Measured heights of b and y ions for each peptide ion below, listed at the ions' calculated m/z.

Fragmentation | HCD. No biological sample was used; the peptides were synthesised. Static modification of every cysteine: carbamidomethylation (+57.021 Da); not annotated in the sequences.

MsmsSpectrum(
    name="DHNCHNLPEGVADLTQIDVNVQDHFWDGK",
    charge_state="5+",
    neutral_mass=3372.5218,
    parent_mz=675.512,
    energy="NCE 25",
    ms2={147.113: (20, "y1"), 204.134: (120, "y2"), 253.093: (40, "b2"), 319.161: (40, "y3"), 389.638: (90, "b6++"), 425.184: (10, "b11+++"), 446.180: (150, "b7++"), 448.863: (20, "b12+++"), 487.205: (10, "b13+++"), 505.241: (50, "y4"), 524.900: (20, "b14+++"), 558.583: (110, "b15+++"), 566.265: (40, "y9++"), 567.606: (30, "y14+++"), 587.738: (180, "b10++"), 601.288: (70, "y15+++"), 623.286: (180, "y10++"), 637.273: (280, "b11++"), 652.309: (30, "y5"), 664.226: (20, "b5"), 672.820: (120, "y11++"), 730.305: (999, "b13++"), 778.269: (30, "b6"), 786.876: (679, "y13++"), 789.368: (40, "y6"), 837.370: (90, "b15++"), 850.905: (270, "y14++"), 891.353: (150, "b7"), 901.429: (190, "y15++"), 904.395: (30, "y7"), 1015.455: (10, "b18++"), 1032.453: (40, "y8"), 1131.522: (20, "y9"), 1245.565: (20, "y10"), 1459.660: (20, "y12")}
)

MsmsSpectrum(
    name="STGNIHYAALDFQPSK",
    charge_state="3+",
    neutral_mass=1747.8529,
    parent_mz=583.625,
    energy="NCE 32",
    ms2={147.113: (90, "y1"), 189.087: (350, "b2"), 234.145: (120, "y2"), 331.198: (999, "y3"), 360.151: (10, "b4"), 459.256: (40, "y4"), 606.325: (280, "y5"), 610.294: (40, "b6"), 638.820: (200, "y11++"), 695.362: (20, "y12++"), 721.352: (330, "y6"), 752.383: (10, "y13++"), 758.365: (10, "b14++"), 773.358: (40, "b7"), 780.894: (360, "y14++"), 831.418: (90, "y15++"), 834.436: (130, "y7"), 844.395: (50, "b8"), 905.473: (190, "y8"), 915.432: (110, "b9"), 976.510: (250, "y9"), 1139.573: (250, "y10"), 1143.543: (20, "b11"), 1276.632: (60, "y11")}
)

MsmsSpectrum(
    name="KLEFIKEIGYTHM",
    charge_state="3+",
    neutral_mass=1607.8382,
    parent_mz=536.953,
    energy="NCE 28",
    ms2={150.058: (225, "y1"), 242.186: (129, "b2"), 287.117: (333, "y2"), 304.628: (32, "y5++"), 361.171: (86, "y6++"), 371.229: (161, "b3"), 380.242: (21, "b6++"), 388.165: (204, "y3"), 425.692: (32, "y7++"), 444.763: (333, "b7++"), 489.739: (193, "y8++"), 501.305: (215, "b8++"), 518.297: (150, "b4"), 546.281: (86, "y9++"), 551.228: (150, "y4"), 608.250: (999, "y5"), 611.348: (54, "b10++"), 619.816: (172, "y10++"), 631.381: (494, "b5"), 661.871: (64, "b11++"), 684.337: (644, "y11++"), 721.334: (472, "y6"), 730.401: (129, "b12++"), 740.879: (752, "y12++"), 759.476: (150, "b6"), 850.376: (301, "y7"), 888.519: (97, "b7"), 978.471: (97, "y8"), 1091.555: (21, "y9")}
)

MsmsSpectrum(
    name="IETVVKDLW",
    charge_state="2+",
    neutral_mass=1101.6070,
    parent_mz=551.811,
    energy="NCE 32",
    ms2={205.097: (999, "y1"), 243.134: (709, "b2"), 318.181: (210, "y2"), 344.182: (220, "b3"), 561.303: (529, "y4"), 660.372: (529, "y5"), 759.440: (100, "y6"), 860.488: (529, "y7"), 989.530: (130, "y8")}
)